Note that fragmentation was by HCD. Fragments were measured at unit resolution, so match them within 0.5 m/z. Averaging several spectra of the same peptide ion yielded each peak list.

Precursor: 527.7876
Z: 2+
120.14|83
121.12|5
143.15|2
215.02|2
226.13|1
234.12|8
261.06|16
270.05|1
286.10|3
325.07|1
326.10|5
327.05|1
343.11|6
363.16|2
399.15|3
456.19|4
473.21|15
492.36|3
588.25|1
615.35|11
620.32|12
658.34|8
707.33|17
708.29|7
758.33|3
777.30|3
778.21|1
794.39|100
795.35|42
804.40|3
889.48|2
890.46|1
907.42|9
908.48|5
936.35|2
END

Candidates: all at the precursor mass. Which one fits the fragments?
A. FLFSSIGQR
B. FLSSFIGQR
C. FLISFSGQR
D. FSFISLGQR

FLSSFIGQR, option B.

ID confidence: 0.99
Marked peaks:
mz,ion
473.21,y4
620.32,y5
707.33,y6
794.39,y7
907.42,y8
261.06,b2
286.10,y2-NH3
343.11,y3-NH3
456.19,y4-NH3
777.30,y7-NH3
889.48,y8-H2O
708.29,y6+i
778.21,y7-NH3+i
795.35,y7+i
908.48,y8+i